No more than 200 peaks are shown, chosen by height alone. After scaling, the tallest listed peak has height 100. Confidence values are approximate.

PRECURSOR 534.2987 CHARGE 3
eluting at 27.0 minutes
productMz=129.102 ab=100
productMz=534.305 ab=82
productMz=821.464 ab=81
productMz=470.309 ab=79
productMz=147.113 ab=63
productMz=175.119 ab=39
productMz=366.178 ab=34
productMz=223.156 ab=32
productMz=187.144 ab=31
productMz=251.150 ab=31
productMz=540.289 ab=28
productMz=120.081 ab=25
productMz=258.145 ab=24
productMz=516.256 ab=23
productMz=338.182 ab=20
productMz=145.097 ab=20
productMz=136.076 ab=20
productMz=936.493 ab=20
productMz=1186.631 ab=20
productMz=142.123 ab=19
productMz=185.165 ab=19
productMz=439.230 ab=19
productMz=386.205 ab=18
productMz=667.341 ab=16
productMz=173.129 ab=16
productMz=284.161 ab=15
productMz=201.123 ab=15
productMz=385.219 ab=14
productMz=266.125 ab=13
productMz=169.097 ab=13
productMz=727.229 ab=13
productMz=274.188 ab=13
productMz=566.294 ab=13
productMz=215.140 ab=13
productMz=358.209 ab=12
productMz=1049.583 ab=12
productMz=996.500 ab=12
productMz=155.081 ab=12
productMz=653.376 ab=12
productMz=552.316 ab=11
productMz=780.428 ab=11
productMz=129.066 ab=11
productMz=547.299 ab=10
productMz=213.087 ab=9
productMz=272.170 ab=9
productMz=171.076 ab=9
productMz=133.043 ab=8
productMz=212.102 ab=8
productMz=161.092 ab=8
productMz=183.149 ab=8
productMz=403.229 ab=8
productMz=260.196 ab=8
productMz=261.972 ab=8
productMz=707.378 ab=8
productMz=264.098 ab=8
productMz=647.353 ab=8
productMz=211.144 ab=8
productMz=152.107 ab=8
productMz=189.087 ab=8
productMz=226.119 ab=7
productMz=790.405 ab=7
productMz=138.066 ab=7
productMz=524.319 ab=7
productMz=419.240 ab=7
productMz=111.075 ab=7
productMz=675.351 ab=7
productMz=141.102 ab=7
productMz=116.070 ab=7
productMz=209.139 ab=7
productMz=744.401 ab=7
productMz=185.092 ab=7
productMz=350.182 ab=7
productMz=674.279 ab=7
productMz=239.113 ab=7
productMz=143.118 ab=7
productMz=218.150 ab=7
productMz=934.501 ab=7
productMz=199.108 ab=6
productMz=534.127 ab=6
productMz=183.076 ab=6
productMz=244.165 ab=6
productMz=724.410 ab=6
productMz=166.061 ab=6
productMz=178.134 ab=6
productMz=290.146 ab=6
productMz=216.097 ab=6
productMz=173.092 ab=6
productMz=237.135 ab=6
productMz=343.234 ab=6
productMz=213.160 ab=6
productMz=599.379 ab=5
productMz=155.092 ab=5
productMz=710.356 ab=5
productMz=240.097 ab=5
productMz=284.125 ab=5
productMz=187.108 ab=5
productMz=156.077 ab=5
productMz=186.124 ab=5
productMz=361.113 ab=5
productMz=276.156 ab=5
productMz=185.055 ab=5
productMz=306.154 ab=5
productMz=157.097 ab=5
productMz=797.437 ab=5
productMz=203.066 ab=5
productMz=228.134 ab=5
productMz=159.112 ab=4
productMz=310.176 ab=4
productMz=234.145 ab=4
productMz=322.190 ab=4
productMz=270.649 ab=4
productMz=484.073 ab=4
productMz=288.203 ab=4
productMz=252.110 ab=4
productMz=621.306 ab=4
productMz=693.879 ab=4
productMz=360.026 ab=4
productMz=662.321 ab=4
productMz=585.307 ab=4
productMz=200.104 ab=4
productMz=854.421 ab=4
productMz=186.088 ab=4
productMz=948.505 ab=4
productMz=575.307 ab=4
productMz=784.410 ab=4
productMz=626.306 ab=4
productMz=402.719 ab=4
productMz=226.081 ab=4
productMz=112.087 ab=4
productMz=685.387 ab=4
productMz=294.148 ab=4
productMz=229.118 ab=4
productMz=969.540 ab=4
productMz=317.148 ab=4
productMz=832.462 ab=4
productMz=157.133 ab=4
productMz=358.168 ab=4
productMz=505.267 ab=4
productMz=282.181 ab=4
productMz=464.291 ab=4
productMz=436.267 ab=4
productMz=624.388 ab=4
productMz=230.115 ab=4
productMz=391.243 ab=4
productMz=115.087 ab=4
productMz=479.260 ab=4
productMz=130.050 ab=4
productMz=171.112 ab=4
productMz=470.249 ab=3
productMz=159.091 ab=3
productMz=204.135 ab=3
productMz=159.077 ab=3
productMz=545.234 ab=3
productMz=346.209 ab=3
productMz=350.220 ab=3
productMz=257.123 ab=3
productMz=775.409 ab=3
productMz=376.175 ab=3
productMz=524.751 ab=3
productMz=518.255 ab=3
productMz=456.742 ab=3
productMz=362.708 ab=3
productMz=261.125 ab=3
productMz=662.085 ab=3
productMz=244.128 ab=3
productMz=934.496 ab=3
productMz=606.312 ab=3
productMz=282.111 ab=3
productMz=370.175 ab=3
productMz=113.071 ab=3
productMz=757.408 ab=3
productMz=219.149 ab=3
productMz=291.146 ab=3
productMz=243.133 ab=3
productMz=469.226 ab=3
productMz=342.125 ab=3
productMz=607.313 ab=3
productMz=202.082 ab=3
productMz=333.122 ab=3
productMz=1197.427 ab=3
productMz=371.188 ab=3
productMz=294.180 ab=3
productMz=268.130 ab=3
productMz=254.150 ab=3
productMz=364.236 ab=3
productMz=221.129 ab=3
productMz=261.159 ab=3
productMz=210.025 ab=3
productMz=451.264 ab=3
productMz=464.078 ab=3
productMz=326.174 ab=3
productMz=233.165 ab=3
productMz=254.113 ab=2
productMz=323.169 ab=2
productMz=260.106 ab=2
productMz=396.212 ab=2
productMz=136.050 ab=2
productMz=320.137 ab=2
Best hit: ITSIHIDPALHQQK
Conf.: 99%
Chemical formula: C71H117N21O21
Precursor error: +0.6 ppm
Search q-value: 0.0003
Residues whose order the peaks leave open: S3-I4
Fragment annotation:
y1-H2O	129.102
y1	147.113
a2	187.144
b2	215.140
y2-NH3	258.145
y4²⁺	270.649
internal PAL	282.181
internal DPA	284.125
b3-H2O	284.161
internal ALH	322.190
internal IDP	326.174
internal SIH	338.182
y6²⁺	362.708
internal IHI	364.236
internal HID	366.178
y3-H2O	385.219
y3-NH3	386.205
y7-NH3²⁺	402.719
y3	403.229
internal PALH	419.240
internal TSIH	439.230
internal SIHI	451.264
internal IHID	479.260
a5	524.319
y4	540.289
internal PALHQ	547.299
b5	552.316
y10-NH3²⁺	585.307
y5	653.376
y12²⁺	693.879
y6-NH3	707.378
y6	724.410
y13²⁺	744.401
b7	780.428
y7	821.464
y8	936.493
b9	948.505
y9	1049.583
y10	1186.631

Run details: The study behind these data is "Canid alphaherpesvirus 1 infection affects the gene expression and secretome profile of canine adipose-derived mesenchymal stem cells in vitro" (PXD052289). This one is from Canis lupus familiaris. Proteins were proteolysed with trypsin. Note that the instrument was Q Exactive Plus.